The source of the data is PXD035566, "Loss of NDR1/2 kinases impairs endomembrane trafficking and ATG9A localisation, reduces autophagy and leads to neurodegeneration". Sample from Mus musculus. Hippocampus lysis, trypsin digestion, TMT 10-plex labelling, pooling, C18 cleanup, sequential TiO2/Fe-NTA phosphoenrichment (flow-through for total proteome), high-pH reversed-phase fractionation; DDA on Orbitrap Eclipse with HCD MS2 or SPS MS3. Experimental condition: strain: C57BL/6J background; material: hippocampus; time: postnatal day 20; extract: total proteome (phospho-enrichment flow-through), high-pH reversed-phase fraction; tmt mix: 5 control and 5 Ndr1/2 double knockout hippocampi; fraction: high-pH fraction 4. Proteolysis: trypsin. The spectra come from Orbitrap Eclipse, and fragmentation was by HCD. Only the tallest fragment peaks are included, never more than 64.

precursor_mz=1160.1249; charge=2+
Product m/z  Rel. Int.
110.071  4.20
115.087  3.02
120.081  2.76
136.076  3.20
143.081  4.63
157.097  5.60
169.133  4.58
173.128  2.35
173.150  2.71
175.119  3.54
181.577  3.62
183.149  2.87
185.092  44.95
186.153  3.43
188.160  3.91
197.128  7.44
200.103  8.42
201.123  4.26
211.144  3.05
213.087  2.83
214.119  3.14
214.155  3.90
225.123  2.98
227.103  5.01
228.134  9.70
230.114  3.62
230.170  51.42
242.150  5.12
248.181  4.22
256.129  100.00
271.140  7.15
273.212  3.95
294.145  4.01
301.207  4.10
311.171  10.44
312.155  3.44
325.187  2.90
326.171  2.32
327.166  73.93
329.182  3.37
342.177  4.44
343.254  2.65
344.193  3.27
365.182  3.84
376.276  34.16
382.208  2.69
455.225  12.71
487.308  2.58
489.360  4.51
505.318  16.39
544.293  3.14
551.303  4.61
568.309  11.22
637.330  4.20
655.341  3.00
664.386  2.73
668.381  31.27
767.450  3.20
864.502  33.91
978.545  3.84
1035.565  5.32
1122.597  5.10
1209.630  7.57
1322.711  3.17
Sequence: [Acetyl]-AAAAQLSLTQLSSGNPVYEK[TMT6plex]
How sure: very strong
Formula: C99[13C]4H168N25[15N]O34; Calculated monoisotopic mass: 2318.2321 Da; Precursor mass error: +1.4 ppm; Backbone bonds with an ion: 16 of 19; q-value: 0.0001; Protein: Epidermal growth factor receptor substrate 15 (Eps15, P42567); Protein positions: 2-21
Fragment annotation: int(AA-CO) 115.087, imm(Y) 136.076, int(AA) 143.081, a2 157.097, int(PV-CO) 169.133, int(LS-CO) 173.128, b2 185.092, int(PV) 197.128, int(AQ) 200.103, int(LS) 201.123, int(AAA) 214.119, int(QL-CO) 214.155, a3 228.134, int(TQ) 230.114, intact tag 230.170, int(QL) 242.150, b3 256.129, int(AAQ) 271.140, int(NPV) 311.171, b4 327.166, int(QLS) 329.182, int(AAAQ) 342.177, y1 376.276, b5 455.225, y2-H2O 487.308, y2 505.318, b6 568.309, b7-H2O 637.330, b7 655.341, y3 668.381, y4 767.450, y5 864.502, y6 978.545, y7 1035.565, y8 1122.597, y9 1209.630, y10 1322.711